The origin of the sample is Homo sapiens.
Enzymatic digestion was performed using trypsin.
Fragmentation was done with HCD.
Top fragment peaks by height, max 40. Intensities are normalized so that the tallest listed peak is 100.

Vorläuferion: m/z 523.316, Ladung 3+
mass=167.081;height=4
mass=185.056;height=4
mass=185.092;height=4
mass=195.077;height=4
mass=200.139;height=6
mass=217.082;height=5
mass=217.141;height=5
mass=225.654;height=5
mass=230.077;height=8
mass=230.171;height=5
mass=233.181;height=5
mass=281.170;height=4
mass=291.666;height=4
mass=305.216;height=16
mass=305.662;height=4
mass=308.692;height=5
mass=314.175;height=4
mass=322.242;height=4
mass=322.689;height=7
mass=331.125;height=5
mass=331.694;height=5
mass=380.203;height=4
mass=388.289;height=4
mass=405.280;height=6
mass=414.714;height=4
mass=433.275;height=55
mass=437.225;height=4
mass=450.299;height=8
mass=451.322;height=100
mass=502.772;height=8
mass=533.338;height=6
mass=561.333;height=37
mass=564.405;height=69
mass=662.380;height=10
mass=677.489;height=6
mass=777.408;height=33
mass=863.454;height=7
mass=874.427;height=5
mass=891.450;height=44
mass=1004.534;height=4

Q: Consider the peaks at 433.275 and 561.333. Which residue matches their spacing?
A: A gap of 128.058 fits glutamine (Q), residue mass 128.059.

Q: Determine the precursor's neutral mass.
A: 1566.926 Da, i.e. (m/z − 1.00728) × 3.

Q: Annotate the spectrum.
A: 451.322: y1 | 564.405: y2 | 677.489: y3 | 433.275: b1 | 561.333: b2 | 662.380: b3 | 777.408: b4 | 891.450: b5 | 1004.534: b6 | 874.427: b5-NH3 | 405.280: a1 | 533.338: a2 | 863.454: a5 | 217.082: TD internal | 230.077: DN internal | 331.125: TDN internal | 305.216: intact tag

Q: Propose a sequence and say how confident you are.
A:
- (tmtpro)-QQTDNLLK(tmtpro)	99%